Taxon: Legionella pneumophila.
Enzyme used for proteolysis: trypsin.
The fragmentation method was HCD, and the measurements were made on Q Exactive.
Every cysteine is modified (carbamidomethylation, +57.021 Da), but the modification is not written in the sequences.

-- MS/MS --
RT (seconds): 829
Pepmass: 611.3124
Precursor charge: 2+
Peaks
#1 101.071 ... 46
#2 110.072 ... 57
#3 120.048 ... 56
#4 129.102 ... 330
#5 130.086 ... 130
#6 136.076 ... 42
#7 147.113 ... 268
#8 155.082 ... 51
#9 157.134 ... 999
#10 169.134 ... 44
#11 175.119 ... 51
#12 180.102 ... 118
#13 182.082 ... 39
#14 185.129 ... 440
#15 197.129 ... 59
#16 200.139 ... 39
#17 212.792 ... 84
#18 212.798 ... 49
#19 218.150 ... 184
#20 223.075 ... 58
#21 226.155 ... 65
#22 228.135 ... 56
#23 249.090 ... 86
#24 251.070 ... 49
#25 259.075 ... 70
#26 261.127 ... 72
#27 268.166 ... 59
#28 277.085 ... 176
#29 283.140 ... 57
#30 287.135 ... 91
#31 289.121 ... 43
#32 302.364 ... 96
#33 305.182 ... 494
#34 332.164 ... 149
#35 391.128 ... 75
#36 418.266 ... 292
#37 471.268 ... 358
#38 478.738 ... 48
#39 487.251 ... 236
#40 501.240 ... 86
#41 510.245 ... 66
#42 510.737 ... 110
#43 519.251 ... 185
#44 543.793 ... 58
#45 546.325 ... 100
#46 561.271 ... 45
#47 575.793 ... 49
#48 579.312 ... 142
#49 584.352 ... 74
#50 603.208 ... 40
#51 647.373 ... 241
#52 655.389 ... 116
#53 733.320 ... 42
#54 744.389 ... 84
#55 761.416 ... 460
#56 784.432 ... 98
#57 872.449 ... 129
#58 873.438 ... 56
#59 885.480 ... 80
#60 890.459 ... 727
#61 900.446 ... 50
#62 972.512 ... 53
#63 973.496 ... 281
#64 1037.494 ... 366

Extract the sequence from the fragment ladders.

The precursor at m/z 611.3124, charge 2+, has a neutral mass of 1220.610 Da.

y series, read from the C-terminus, beginning at water plus a proton (19.018):
y1 147.113: +128.095 = K
y2 218.150: +71.037 = A
y3 305.182: +87.032 = S
y4 418.266: +113.084 = L/I
y5 546.325: +128.059 = Q
y6 647.373: +101.048 = T
y7 761.416: +114.043 = N
y8 890.459: +129.043 = E
y9 1037.494: +147.035 = M(+15.99)
Interval from the last y ion to the full peptide (MH+): 184.12 = perhaps A + L/I (order unknown)

b ladder from the N-terminus, baseline proton = 1.007:
b2 185.129: +184.122 = perhaps A + L/I (order unknown)
b3 332.164: +147.035 = M(+15.99)

Sequence with mass gaps: [184.122]M[Oxidation]ENTQLSAK. Leu and Ile weigh the same, so both are written L.

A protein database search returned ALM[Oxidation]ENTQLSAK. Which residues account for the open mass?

AL weighs 184.121, for the gap of 184.122.
Total: 1220.607 Da calculated, 1220.610 Da from the precursor.

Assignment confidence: confident, 99%
Fragment ions:
ion	m/z
imm(Q)	101.071
y_1-H2O	129.102
y_1-NH3	130.086
y_1	147.113
a_2	157.134
b_2	185.129
y_2-H2O	200.139
y_2	218.150
internal M[Oxidation]E-CO	249.090
internal M[Oxidation]E-H2O	259.075
internal LM[Oxidation]	261.127
b_3-CH4SO	268.166
internal M[Oxidation]E	277.085
y_3	305.182
b_3	332.164
internal M[Oxidation]EN	391.128
y_4	418.266
y_9-CH4SO++	487.251
y_9-H2O++	510.245
y_9-NH3++	510.737
y_9++	519.251
y_10-CH4SO++	543.793
y_5	546.325
y_10++	575.793
prec-CH4SO++	579.312
y_6	647.373
y_7-NH3	744.389
y_7	761.416
y_8-H2O	872.449
y_8-NH3	873.438
y_8	890.459
y_9-CH4SO	973.496
y_9	1037.494